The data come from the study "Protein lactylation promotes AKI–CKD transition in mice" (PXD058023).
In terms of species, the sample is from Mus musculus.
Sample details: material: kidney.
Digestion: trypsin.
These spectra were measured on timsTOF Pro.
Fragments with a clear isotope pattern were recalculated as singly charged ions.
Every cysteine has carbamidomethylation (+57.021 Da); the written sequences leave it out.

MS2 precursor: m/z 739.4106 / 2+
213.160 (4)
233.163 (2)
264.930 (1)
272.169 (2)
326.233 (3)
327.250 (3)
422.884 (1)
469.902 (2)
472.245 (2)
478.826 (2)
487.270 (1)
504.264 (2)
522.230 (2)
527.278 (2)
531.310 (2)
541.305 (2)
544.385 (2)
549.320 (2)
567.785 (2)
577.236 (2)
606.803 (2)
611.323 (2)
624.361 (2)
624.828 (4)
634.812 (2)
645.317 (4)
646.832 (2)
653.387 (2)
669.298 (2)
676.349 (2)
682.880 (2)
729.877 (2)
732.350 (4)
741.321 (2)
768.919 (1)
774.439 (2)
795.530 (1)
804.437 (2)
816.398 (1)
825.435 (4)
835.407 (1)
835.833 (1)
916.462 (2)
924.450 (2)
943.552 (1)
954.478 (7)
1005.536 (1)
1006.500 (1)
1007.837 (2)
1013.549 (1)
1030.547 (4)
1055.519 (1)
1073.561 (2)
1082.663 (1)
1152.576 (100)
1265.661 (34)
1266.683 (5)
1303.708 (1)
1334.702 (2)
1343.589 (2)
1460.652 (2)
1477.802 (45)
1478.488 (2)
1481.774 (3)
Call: LVLPTEEFTSK(hib)K
P(correct): 0.55
Close rivals: LVLPTEEFTSKK(hib) (confidence 0.30)
From protein: von Willebrand factor A domain-containing protein 8 (Vwa8, Q8CC88)
Ions assigned, assuming the first: 549.320 (y4), 825.435 (y6), 954.478 (y7), 1055.519 (y8), 1152.576 (y9), 1265.661 (y10), 213.160 (b2), 653.387 (b6), 1030.547 (b9), 531.310 (y4-H2O), 567.785 (y9-H2O 2+), 624.828 (y10-NH3 2+)